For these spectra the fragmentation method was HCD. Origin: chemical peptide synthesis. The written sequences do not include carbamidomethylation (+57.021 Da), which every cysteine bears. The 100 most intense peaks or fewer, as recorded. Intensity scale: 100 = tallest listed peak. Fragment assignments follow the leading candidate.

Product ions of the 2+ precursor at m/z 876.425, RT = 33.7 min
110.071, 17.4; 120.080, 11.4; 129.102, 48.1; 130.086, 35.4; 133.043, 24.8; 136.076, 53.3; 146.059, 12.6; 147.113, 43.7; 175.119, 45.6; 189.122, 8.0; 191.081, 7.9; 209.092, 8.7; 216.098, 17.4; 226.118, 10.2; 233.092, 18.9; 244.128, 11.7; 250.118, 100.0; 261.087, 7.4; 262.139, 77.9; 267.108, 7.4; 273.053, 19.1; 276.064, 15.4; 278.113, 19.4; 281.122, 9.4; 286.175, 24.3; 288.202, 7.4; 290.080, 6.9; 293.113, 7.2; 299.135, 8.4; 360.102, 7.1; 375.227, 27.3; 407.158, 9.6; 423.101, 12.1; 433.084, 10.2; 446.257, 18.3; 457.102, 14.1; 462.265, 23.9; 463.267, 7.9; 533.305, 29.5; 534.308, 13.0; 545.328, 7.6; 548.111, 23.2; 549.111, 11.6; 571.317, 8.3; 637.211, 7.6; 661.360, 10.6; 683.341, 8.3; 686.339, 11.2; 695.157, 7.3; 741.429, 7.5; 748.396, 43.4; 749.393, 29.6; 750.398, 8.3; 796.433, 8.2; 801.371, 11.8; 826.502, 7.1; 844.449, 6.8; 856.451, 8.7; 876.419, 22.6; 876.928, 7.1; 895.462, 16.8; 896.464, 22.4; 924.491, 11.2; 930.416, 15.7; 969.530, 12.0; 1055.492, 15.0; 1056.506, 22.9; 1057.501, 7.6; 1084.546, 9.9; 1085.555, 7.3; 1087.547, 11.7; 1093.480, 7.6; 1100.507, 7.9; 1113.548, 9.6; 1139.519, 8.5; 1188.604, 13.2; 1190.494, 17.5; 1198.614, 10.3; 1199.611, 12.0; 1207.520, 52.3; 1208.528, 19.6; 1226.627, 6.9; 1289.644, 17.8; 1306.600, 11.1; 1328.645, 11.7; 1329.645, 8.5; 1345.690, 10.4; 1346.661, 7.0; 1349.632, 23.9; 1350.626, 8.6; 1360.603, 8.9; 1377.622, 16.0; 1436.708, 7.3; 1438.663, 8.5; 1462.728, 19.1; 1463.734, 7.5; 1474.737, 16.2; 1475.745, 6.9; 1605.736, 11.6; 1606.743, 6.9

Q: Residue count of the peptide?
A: Peptide length = 15 residues.

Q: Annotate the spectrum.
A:
  129.102 y1-H2O
  130.086 y1-NH3
  136.076 Y immonium
  147.113 y1
  244.128 y2-H2O
  250.118 a2
  261.087 b2-NH3
  262.139 y2
  278.113 b2
  360.102 int EDD
  375.227 y3
  407.158 b3
  446.257 y4
  545.328 y5
  637.211 b5
  876.419 precursor^2
  876.928 precursor^2 M+1
  1190.494 b10-NH3
  1207.520 b10
  1208.528 b10 M+1
  1306.600 b11
  1345.690 y12
  1349.632 a12
  1350.626 a12 M+1
  1360.603 b12-NH3
  1377.622 b12
  1474.737 y13
  1475.745 y13 M+1
  1605.736 b14
  1606.743 b14 M+1

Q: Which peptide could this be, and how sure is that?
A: NYEDDIVRSDVALDK (99%)

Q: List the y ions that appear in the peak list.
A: y1, y2, y3, y4, y5, y12 and y13.